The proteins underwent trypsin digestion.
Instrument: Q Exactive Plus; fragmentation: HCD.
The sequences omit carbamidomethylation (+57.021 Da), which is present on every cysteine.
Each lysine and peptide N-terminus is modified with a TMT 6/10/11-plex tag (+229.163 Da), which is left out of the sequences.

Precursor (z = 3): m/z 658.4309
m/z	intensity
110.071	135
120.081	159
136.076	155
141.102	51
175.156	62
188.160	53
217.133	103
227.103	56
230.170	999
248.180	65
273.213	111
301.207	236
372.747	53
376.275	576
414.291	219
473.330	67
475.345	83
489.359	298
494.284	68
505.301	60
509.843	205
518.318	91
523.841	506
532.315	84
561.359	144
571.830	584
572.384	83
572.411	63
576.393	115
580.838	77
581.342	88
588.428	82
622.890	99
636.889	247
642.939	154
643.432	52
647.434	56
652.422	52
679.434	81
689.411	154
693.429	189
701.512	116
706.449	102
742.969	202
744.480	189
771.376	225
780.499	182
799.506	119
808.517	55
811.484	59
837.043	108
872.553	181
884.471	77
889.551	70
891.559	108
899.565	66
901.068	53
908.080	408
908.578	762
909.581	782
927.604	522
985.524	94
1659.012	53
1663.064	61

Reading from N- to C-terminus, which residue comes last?
K (lysine).

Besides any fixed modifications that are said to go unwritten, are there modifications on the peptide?
Nope.

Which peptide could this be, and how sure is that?
1. ALFQKPELVLK (99%)

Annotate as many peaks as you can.
imm F = 120.08 | int. PE = 227.10 | cleaved tag = 230.17 | a1 = 273.21 | b1 = 301.21 | y1 = 376.28 | b2 = 414.29 | y2 = 489.36 | b5(2+) = 523.84 | b3 = 561.36 | y3 = 588.43 | b7(2+) = 636.89 | y7(2+) = 642.94 | precursor-H2O(3+) = 652.42 | b4 = 689.41 | b8(2+) = 693.43 | y4 = 701.51 | b9(2+) = 742.97 | y9(2+) = 780.50 | b10(2+) = 799.51 | y10(2+) = 837.04 | y6 = 927.60

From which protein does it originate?
Gem-associated protein 4 (RCJMB04_17j18, Q5F3G4), residues 461 to 471; number of other genes with the same peptide: 2.